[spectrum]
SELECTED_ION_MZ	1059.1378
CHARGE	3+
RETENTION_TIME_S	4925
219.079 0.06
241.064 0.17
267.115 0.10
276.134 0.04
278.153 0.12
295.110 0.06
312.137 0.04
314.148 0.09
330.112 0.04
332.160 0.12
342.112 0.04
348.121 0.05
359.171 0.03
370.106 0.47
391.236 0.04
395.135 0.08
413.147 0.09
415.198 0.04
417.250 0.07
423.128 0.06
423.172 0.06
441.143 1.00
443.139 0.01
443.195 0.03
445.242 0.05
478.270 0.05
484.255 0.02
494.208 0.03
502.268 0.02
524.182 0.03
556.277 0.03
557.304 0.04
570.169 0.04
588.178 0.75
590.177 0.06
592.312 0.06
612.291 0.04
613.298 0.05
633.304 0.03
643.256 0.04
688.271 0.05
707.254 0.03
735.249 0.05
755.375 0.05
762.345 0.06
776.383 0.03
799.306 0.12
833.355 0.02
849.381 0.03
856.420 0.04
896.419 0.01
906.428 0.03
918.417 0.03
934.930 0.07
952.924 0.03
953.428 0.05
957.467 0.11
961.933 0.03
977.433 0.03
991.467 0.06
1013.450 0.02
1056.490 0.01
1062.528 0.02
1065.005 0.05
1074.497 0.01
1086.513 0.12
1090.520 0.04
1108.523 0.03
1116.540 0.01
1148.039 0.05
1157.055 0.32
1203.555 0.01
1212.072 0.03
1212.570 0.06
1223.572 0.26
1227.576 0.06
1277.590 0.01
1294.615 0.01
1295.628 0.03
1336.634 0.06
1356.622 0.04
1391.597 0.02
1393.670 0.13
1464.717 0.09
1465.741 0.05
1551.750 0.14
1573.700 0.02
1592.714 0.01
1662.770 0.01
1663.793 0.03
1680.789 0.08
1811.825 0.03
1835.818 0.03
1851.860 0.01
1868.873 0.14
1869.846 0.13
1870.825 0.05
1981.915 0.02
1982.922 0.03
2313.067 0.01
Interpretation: C[+39.9949]PEAM[+15.9949]FQPSFLGMESAGIHETTYNSIMK (75%)
Fragment annotation:
m/z 219.079: internal AM[+15.9949]
m/z 241.064: b2
m/z 267.115: internal M[+15.9949]F-CO
m/z 276.134: internal FQ
m/z 278.153: y2
m/z 295.110: internal M[+15.9949]F
m/z 314.148: internal PSF-H2O
m/z 330.112: internal EAM[+15.9949]-H2O
m/z 332.160: internal PSF
m/z 342.112: a3
m/z 348.121: internal EAM[+15.9949]
m/z 370.106: b3
m/z 391.236: y3
m/z 413.147: a4
m/z 423.128: b4-H2O
m/z 423.172: internal M[+15.9949]FQ
m/z 441.143: b4
m/z 445.242: internal PSFL
m/z 478.270: y4
m/z 494.208: internal AM[+15.9949]FQ
m/z 502.268: internal PSFLG
m/z 524.182: b5-CH4SO
m/z 570.169: b5-H2O
m/z 588.178: b5
m/z 592.312: y5
m/z 612.291: y10²⁺
m/z 633.304: internal PSFLGM
m/z 707.254: a6
m/z 735.249: b6
m/z 755.375: y6
m/z 776.383: y14²⁺
m/z 799.306: b7-CH4SO
m/z 856.420: y7
m/z 906.428: y16²⁺
m/z 934.930: y17²⁺
m/z 957.467: y8
m/z 991.467: y18²⁺
m/z 1056.490: y19-NH3²⁺
m/z 1065.005: y19²⁺
m/z 1086.513: y9
m/z 1108.523: y20²⁺
m/z 1148.039: y21-H2O²⁺
m/z 1157.055: y21²⁺
m/z 1212.072: y22-H2O²⁺
m/z 1212.570: y22-NH3²⁺
m/z 1223.572: y10
m/z 1294.615: y23²⁺
m/z 1393.670: y12
m/z 1464.717: y13
m/z 1551.750: y14
m/z 1662.770: y15-H2O
m/z 1680.789: y15
m/z 1811.825: y16
m/z 1868.873: y17
m/z 1981.915: y18
m/z 1982.922: y18 iso1
m/z 2313.067: y21

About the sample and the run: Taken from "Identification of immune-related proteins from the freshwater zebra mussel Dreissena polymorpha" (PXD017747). The sample was prepared from Dreissena polymorpha. Protease: trypsin. These spectra were measured on Q Exactive HF.